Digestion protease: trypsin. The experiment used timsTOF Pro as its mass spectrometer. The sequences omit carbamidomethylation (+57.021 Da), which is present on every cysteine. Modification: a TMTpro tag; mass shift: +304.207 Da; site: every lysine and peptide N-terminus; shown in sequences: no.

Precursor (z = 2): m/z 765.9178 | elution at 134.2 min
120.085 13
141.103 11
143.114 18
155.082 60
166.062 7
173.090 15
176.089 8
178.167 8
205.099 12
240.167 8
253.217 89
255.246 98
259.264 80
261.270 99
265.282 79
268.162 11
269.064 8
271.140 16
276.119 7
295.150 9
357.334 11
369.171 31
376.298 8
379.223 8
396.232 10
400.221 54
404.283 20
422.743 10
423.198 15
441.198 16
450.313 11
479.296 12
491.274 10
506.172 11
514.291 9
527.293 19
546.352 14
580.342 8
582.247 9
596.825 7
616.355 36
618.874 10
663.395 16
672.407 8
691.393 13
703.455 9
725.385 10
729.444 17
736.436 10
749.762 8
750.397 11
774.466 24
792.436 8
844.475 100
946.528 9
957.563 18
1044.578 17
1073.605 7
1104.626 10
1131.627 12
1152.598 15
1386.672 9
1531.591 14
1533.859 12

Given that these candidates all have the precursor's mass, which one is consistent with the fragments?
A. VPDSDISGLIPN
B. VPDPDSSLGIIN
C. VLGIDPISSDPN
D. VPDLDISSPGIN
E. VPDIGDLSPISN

D.

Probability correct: 0.99
Peak identities:
400.221 → y4
404.283 → b1
616.355 → b3
729.444 → b4
844.475 → b5
957.563 → b6
1044.578 → b7
1131.627 → b8
441.198 → int. PDLD